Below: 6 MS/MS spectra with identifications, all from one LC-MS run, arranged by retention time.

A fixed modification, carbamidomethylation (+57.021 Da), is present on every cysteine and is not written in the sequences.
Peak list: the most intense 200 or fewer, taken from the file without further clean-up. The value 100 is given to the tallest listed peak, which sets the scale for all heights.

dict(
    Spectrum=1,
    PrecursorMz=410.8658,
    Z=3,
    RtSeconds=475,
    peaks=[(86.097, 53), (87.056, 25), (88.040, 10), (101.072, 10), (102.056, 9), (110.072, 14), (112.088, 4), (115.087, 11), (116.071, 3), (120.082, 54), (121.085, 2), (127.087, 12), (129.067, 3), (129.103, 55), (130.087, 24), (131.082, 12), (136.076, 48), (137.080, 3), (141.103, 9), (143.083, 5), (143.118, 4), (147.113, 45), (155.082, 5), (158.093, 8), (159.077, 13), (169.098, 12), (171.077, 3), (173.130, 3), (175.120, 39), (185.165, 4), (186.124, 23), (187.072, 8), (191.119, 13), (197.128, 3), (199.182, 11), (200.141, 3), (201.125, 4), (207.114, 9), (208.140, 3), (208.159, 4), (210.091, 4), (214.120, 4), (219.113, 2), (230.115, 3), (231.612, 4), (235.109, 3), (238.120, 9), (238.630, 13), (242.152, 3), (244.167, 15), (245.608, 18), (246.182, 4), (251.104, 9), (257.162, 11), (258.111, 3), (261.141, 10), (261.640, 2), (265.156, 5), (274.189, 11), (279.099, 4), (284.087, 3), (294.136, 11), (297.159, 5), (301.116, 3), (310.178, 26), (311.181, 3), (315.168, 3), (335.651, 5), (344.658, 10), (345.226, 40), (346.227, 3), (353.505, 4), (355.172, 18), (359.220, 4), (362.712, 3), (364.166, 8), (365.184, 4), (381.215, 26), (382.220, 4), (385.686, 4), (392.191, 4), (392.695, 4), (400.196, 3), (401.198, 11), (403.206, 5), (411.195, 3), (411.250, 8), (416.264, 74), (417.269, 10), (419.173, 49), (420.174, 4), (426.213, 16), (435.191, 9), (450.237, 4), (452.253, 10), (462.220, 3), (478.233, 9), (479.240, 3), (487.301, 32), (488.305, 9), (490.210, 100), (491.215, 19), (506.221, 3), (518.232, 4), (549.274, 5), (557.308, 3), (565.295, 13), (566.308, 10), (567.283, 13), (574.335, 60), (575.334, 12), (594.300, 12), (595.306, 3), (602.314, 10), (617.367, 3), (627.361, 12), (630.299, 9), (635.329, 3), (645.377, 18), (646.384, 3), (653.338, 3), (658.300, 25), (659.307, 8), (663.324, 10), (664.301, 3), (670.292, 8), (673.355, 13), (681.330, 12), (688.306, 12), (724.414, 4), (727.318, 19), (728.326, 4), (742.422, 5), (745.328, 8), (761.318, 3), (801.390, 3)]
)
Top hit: AKDYANDAAYK as its M+1 isotope
Estimated probability: 99%
PTMs: none
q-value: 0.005
Precursor neutral mass: 1229.576 Da (M+1 peak)
Fragment matches: imm. N 87.056, imm. D 88.040, y1-H2O 129.103, y1-NH3 130.087, imm. Y 136.076, imm. Y+i 137.080, y1 147.113, b2 200.141, b3-H2O 297.159, y2 310.178, y2+i 311.181, b3 315.168, y3 381.215, y3+i 382.220, a4 450.237, y4 452.253, b4 478.233, b4+i 479.240, b5 549.274, y5 567.283, y6-NH3 664.301, y6 681.330, b7-NH3 761.318

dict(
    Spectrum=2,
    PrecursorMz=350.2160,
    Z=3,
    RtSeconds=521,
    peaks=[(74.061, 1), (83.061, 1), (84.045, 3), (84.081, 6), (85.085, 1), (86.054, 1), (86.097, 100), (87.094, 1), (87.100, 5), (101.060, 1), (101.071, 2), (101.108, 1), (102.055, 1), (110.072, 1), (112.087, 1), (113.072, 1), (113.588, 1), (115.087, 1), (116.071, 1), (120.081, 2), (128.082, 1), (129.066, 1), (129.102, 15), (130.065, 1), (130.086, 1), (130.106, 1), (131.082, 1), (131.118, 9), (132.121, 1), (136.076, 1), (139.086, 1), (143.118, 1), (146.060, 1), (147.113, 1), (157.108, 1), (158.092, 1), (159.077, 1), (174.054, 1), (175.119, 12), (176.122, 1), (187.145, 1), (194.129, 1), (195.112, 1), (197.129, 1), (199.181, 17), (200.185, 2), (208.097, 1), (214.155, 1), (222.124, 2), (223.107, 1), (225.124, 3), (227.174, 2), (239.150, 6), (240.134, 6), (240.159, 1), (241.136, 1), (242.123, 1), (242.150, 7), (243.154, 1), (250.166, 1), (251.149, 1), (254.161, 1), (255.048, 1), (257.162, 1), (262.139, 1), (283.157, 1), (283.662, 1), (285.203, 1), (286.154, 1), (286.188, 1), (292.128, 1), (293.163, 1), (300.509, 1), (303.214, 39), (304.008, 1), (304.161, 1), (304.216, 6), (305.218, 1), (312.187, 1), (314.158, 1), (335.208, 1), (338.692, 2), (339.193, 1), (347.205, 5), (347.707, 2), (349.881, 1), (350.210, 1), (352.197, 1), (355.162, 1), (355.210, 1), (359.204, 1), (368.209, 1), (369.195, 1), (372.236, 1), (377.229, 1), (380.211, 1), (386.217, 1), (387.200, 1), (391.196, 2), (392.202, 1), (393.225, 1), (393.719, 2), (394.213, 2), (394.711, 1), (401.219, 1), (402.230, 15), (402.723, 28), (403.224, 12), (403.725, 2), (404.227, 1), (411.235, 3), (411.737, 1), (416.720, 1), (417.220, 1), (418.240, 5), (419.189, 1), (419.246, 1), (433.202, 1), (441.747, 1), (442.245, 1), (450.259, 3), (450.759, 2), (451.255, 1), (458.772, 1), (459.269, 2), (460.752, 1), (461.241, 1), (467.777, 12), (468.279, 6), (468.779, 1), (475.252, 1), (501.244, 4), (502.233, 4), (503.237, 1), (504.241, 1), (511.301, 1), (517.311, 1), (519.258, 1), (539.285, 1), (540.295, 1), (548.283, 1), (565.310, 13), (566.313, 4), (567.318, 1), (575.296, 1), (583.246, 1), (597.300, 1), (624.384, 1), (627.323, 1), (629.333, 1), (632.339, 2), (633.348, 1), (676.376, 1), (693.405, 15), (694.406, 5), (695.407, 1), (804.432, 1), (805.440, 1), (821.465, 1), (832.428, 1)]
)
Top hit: LLQKFDKR as its M+1 isotope
Estimated probability: 99%
PTMs: none
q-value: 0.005
Precursor neutral mass: 1047.626 Da (M+1 peak)
Fragment matches: imm. Q-NH3 84.045, imm. K-NH3 84.081, imm. K-NH3+i 85.085, imm. L/I 86.097, imm. L/I+i 87.100, imm. Q 101.071, imm. K 101.108, imm. R-NH3 112.087, imm. F 120.081, y1-H2O 157.108, y1-NH3 158.092, y1 175.119, y1+i 176.122, a2 199.181, a2+i 200.185, internal LQ-CO 214.155, b2 227.174, internal LQ 242.150, internal LQ+i 243.154, internal QK 257.162, y4(2+) 283.157, y2-H2O 285.203, y2-NH3 286.188, y2 303.214, y2+i 304.216, y2+2i 305.218, y7(3+) 312.187, y5-NH3(2+) 338.692, y5-NH3(2+)+i 339.193, y5(2+) 347.205, y5(2+)+i 347.707, precursor(3+) 349.881, internal KFD 391.196, internal KFD+i 392.202, y6-H2O(2+) 402.230, y6-NH3(2+) 402.723, y6-NH3(2+)+i 403.224, y6-NH3(2+)+2i 403.725, internal QKF 404.227, y6(2+) 411.235, y6(2+)+i 411.737, y3 418.240, y3+i 419.246, y7-H2O(2+) 458.772, y7-NH3(2+) 459.269, y7(2+) 467.777, y7(2+)+i 468.279, y7(2+)+2i 468.779, internal LQKF 517.311, internal QKFD 519.258, y4-NH3 548.283, y4 565.310, y4+i 566.313, y4+2i 567.318, y5-NH3 676.376, y5 693.405, y5+i 694.406, y5+2i 695.407, y6-NH3 804.432, y6-NH3+i 805.440, y6 821.465

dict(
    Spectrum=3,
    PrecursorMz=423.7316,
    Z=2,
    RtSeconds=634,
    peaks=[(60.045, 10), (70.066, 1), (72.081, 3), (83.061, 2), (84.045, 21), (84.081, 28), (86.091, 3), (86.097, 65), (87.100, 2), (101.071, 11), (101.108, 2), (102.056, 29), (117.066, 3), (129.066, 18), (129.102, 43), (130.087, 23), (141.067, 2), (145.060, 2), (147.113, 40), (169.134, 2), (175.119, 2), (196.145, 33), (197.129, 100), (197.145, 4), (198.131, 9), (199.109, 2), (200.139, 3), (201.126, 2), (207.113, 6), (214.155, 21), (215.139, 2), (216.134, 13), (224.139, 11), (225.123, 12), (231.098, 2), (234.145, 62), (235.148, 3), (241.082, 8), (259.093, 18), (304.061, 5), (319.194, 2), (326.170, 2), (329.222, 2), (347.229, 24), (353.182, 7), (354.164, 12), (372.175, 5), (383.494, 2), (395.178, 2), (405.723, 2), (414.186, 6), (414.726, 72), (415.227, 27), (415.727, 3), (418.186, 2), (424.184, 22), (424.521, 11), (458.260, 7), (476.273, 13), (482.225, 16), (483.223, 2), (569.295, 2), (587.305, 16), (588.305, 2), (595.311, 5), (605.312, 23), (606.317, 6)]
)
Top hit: QIEELSK
Estimated probability: 99%
PTMs: none
Precursor error: -0.9 ppm
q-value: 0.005
Precursor neutral mass: 845.449 Da
Fragment matches: imm. S 60.045, imm. E-H2O 84.045, imm. K-NH3 84.081, imm. L/I 86.097, imm. L/I+i 87.100, a1 101.071, imm. K 101.108, imm. E 102.056, y1-H2O 129.102, y1-NH3 130.087, y1 147.113, a2 214.155, y2-H2O 216.134, b2-H2O 224.139, b2-NH3 225.123, internal EE-CO 231.098, y2 234.145, y2+i 235.148, internal EE-H2O 241.082, internal EE 259.093, y3-H2O 329.222, y3 347.229, b3-H2O 353.182, b3-NH3 354.164, internal IEE 372.175, precursor-H2O(2+) 414.726, precursor-H2O(2+)+i 415.227, precursor-H2O(2+)+2i 415.727, y4-H2O 458.260, y4 476.273, b4-H2O 482.225, y5-H2O 587.305, y5-H2O+i 588.305, b5-H2O 595.311, y5 605.312, y5+i 606.317

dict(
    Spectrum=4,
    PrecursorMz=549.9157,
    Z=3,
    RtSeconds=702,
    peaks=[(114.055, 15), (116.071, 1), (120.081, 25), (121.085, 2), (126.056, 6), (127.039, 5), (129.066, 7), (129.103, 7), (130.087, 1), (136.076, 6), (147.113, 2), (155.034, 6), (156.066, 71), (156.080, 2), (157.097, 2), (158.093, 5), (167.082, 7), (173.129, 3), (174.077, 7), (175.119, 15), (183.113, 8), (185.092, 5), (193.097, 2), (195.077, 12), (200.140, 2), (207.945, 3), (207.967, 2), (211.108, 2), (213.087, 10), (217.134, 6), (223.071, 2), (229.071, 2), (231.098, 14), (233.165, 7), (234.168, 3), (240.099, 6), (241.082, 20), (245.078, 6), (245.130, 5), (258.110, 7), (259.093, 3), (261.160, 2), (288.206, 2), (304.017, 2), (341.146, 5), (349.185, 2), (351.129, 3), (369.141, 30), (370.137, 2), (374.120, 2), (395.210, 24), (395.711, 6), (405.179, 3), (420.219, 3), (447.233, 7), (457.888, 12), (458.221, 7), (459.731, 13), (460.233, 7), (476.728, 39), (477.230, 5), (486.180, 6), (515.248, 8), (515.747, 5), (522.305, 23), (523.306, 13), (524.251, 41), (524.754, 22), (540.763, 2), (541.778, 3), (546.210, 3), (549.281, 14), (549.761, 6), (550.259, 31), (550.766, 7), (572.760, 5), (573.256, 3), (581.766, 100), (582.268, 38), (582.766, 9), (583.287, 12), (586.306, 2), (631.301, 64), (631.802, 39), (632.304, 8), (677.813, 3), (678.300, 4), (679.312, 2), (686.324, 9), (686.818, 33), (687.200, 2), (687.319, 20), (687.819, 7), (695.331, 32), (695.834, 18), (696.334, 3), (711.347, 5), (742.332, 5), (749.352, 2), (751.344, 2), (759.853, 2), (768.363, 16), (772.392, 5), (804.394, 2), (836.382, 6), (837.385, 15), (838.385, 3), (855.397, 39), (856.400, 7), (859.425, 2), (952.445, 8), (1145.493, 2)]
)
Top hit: EEQVDEEWRGSQR
Estimated probability: 99%
PTMs: none
Precursor error: -1.9 ppm
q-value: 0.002
Precursor neutral mass: 1646.725 Da
Fragment matches: y1-NH3 158.093, y1 175.119, a2 231.098, internal EQ-H2O 240.099, b2-H2O 241.082, internal DE 245.078, internal EQ 258.110, b2 259.093, b3-H2O 369.141, internal DEE 374.120, y6(2+) 395.210, y6(2+)+i 395.711, y4 447.233, y7(2+) 459.731, y7(2+)+i 460.233, y8-H2O(2+) 515.248, y8-H2O(2+)+i 515.747, y8(2+) 524.251, y8(2+)+i 524.754, y9-H2O(2+) 572.760, y9(2+) 581.766, y9(2+)+i 582.268, y9(2+)+2i 582.766, y5-NH3 586.306, y10(2+) 631.301, y10(2+)+i 631.802, y10(2+)+2i 632.304, y11-H2O(2+) 686.324, y11-NH3(2+) 686.818, y11-NH3(2+)+i 687.319, y11-NH3(2+)+2i 687.819, y11(2+) 695.331, y11(2+)+i 695.834, y11(2+)+2i 696.334, y12-NH3(2+) 751.344, y12(2+) 759.853, y6-NH3 772.392, y9-NH3 1145.493

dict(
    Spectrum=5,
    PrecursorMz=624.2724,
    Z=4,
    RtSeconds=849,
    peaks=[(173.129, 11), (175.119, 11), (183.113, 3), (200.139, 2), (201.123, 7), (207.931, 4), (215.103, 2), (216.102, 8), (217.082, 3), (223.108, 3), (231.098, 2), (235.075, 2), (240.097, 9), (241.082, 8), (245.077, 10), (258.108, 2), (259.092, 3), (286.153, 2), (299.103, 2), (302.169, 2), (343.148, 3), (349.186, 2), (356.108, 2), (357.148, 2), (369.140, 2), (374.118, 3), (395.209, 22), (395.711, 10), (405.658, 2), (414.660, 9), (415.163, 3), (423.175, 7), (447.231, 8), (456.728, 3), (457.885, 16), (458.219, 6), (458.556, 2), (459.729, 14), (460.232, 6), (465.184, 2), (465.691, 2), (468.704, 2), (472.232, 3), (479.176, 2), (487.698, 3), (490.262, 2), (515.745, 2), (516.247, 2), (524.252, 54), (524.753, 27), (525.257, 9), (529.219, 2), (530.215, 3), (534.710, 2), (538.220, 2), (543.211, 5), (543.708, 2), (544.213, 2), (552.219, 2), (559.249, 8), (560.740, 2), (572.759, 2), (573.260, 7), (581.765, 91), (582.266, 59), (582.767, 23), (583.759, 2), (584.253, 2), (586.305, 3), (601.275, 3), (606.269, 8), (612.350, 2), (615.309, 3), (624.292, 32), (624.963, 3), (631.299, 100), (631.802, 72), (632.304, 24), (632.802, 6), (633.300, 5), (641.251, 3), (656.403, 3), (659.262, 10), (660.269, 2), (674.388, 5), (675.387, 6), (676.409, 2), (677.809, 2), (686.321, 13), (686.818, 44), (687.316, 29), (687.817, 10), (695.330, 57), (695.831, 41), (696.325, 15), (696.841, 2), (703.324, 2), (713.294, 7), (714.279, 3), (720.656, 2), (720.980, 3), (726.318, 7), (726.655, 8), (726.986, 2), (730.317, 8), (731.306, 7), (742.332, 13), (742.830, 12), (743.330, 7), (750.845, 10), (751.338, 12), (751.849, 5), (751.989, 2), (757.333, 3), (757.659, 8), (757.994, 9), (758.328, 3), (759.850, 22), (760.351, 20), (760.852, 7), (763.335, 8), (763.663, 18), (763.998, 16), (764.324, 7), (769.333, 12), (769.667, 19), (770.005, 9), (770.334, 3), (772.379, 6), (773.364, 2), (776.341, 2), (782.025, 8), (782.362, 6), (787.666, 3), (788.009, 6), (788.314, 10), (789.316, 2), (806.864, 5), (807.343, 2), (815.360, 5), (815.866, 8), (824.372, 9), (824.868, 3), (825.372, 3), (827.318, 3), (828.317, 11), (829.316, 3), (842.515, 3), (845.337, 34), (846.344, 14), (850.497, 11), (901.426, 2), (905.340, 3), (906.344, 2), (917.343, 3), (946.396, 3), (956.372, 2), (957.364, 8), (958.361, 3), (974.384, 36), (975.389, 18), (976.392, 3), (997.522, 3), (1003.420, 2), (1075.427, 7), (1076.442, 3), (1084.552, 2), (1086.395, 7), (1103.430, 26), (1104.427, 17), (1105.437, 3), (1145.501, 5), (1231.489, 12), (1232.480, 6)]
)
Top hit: WEREEDEEQVDEEWRGSQR as its M+2 isotope
Estimated probability: 99%
PTMs: none
Precursor neutral mass: 2493.060 Da (M+2 peak)
Fragment matches: y1 175.119, internal VD 215.103, internal ED-CO 217.082, internal EE-CO 231.098, internal EQ-H2O 240.097, internal EE-H2O 241.082, internal ED 245.077, internal EQ 258.108, internal EE 259.092, y2-NH3 286.153, y5(2+) 302.169, internal EED-H2O 356.108, b5-NH3(2+) 357.148, internal EED 374.118, y6(2+) 395.209, y6(2+)+i 395.711, b6-NH3(2+) 414.660, b6-NH3(2+)+i 415.163, b6(2+) 423.175, y4 447.231, y7(2+) 459.729, y7(2+)+i 460.232, b3 472.232, b7-NH3(2+) 479.176, b7(2+) 487.698, y8-NH3(2+) 515.745, y8-NH3(2+)+i 516.247, y8(2+) 524.252, y8(2+)+i 524.753, y8(2+)+2i 525.257, b8-H2O(2+) 543.211, b8-H2O(2+)+i 543.708, b8-H2O(2+)+2i 544.213, b8(2+) 552.219, y9-H2O(2+) 572.759, y9-NH3(2+) 573.260, y9(2+) 581.765, y9(2+)+i 582.266, y9(2+)+2i 582.767, b4-NH3 584.253, y5-NH3 586.305, b4 601.275, y10(2+) 631.299, y10(2+)+i 631.802, y10(2+)+2i 632.304, y10(2+)+3i 632.802, y11-H2O(2+) 686.321, y11-NH3(2+) 686.818, y11-NH3(2+)+i 687.316, y11-NH3(2+)+2i 687.817, y11(2+) 695.330, y11(2+)+i 695.831, b5-NH3 713.294, b11-H2O(2+) 714.279, y17(3+) 726.318, y17(3+)+i 726.655, y17(3+)+2i 726.986, b5 730.317, y12-H2O(2+) 750.845, y12-NH3(2+) 751.338, y12(2+) 759.850, y12(2+)+i 760.351, y12(2+)+2i 760.852, y18(3+) 769.333, y18(3+)+i 769.667, y18(3+)+2i 770.005, y18(3+)+3i 770.334, y6-NH3 772.379, y13-H2O(2+) 815.360, y13-NH3(2+) 815.866, y13(2+) 824.372, y13(2+)+i 824.868, y13(2+)+2i 825.372, b6-H2O 827.318, b6-NH3 828.317, b6-NH3+i 829.316, b6 845.337, b6+i 846.344, y7-NH3 901.426, y15(2+) 946.396, b7-H2O 956.372, b7-NH3 957.364, b7-NH3+i 958.361, b7 974.384, b7+i 975.389, b7+2i 976.392, a8 1075.427, b8-NH3 1086.395, b8 1103.430, b8+i 1104.427, b8+2i 1105.437, y9-NH3 1145.501, b9 1231.489

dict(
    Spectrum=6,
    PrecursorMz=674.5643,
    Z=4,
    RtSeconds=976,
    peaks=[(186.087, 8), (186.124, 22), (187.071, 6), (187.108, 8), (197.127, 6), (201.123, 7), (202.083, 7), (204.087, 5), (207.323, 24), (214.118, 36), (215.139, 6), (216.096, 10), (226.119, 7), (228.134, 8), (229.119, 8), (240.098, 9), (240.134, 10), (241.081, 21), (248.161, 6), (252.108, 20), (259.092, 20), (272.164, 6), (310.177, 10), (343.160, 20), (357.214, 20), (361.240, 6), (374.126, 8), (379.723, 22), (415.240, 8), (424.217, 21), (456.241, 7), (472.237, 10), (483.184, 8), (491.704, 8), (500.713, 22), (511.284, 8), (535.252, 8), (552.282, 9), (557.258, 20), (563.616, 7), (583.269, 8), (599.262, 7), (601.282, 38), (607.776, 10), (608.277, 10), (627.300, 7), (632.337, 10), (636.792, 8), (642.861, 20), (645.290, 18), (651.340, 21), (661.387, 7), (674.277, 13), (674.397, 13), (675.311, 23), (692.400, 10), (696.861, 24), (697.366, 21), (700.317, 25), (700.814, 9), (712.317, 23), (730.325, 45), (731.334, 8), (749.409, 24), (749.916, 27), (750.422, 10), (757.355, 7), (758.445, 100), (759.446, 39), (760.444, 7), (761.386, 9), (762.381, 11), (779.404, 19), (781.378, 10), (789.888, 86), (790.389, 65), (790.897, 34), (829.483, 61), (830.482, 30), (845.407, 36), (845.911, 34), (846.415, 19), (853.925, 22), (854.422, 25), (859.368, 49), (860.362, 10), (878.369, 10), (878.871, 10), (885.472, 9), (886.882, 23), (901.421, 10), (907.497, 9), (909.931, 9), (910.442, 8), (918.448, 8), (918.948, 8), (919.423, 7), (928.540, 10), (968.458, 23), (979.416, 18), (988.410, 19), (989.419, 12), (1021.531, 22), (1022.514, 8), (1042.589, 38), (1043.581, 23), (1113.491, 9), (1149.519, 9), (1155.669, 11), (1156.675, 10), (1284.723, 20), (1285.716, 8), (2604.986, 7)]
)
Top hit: KEVDEEEEQGEEEINKQVQNYK as its M+1 isotope
Estimated probability: 99%
PTMs: none
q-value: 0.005
Precursor neutral mass: 2694.228 Da (M+1 peak)
Fragment matches: b2-H2O 240.134, y2 310.177, b3 357.214, y3 424.217, b4 472.237, y8(2+) 511.284, y4-NH3 535.252, y4 552.282, b5-H2O 583.269, b5 601.282, y10(2+) 632.337, y5 651.340, y11(2+) 696.861, y11(2+)+i 697.366, b6-H2O 712.317, b6 730.325, b6+i 731.334, y12(2+) 761.386, y6-NH3 762.381, y6 779.404, y13-NH3(2+) 781.378, y13(2+) 789.888, y13(2+)+i 790.389, y13(2+)+2i 790.897, y14-NH3(2+) 845.407, y14-NH3(2+)+i 845.911, y14-NH3(2+)+2i 846.415, y14(2+) 853.925, y14(2+)+i 854.422, b7 859.368, y7 907.497, y15-NH3(2+) 909.931, y15(2+) 918.448, y15(2+)+i 918.948, b8 988.410, b8+i 989.419, y8 1021.531

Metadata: Proteins were cut into peptides with trypsin. The mass spectrometer used was Q Exactive HF, with HCD as the fragmentation method.